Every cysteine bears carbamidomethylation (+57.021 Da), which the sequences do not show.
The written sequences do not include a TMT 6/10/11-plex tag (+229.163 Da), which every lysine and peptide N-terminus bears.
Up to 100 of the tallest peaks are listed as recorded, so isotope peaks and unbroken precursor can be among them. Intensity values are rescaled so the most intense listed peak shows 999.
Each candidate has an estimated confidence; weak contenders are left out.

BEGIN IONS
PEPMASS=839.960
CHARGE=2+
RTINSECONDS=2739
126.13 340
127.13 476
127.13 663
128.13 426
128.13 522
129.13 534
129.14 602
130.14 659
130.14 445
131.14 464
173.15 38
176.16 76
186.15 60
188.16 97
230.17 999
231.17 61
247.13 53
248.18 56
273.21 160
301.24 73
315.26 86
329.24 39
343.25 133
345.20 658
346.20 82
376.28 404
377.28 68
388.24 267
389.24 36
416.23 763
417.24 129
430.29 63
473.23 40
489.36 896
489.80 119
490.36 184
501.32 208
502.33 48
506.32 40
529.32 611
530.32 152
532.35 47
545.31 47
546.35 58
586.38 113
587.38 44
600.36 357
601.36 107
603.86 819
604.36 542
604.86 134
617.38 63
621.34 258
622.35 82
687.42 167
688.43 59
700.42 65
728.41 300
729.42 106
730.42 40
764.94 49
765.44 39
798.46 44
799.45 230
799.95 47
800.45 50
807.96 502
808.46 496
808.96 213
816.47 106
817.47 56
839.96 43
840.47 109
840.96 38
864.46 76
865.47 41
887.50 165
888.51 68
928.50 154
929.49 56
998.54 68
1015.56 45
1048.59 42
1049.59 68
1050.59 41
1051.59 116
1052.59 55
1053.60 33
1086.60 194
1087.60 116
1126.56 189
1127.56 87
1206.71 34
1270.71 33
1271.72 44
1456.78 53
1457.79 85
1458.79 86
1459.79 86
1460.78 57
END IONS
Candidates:
1. DAIAQAEM[+15.9949]DLK, confident, 99%
Molecular formula: C66[13C]8H125N15[15N]2O24S | Intensity explained: 77% | Bond coverage: 9 of 10 | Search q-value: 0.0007 | Source protein: Calcium uniporter protein, mitochondrial (Mcu, Q3UMR5) | Organism: Mus musculus | Measured neutral mass: 1677.905 Da
Fragment assignments: {"126.13": "reporter ion", "127.13": "reporter ion", "127.13": "reporter ion", "128.13": "reporter ion", "128.13": "reporter ion", "129.13": "reporter ion", "129.14": "reporter ion", "130.14": "reporter ion", "130.14": "reporter ion", "131.14": "reporter ion", "230.17": "intact tag", "231.17": "intact tag iso1", "345.20": "b1", "346.20": "b1 iso1", "376.28": "y1", "377.28": "y1 iso1", "388.24": "a2", "389.24": "a2 iso1", "416.23": "b2", "417.24": "b2 iso1", "489.36": "y2", "490.36": "y2 iso1", "501.32": "a3", "502.33": "a3 iso1", "529.32": "b3", "530.32": "b3 iso1", "586.38": "y3-18", "587.38": "y3-18 iso1", "600.36": "b4", "601.36": "b4 iso1", "687.42": "y4-64", "688.43": "y4-64 iso1", "700.42": "a5", "728.41": "b5", "729.42": "b5 iso1", "730.42": "b5 iso2", "799.45": "b6", "800.45": "b6 iso1", "807.96": "prec-64^2", "808.46": "prec-64^2 iso1", "808.96": "prec-64^2 iso2", "816.47": "y5-64", "817.47": "y5-64 iso1", "839.96": "prec^2", "887.50": "y6-64", "888.51": "y6-64 iso1", "928.50": "b7", "929.49": "b7 iso1", "1015.56": "y7-64", "1086.60": "y8-64", "1087.60": "y8-64 iso1", "1126.56": "b9-64", "1127.56": "b9-64 iso1"}

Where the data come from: Sample origin: Mus musculus. Sample details: strain: C57BL/6 background; material: tibialis anterior muscle; health: mixed: healthy and Duchenne muscular dystrophy models; time: 80 weeks of age; multiplexed genotypes: wild type, mdx, mdx52 (3 mice each); fraction: IEF fraction 17. Proteolysis: trypsin. Note that the data were acquired on Q Exactive with HCD fragmentation.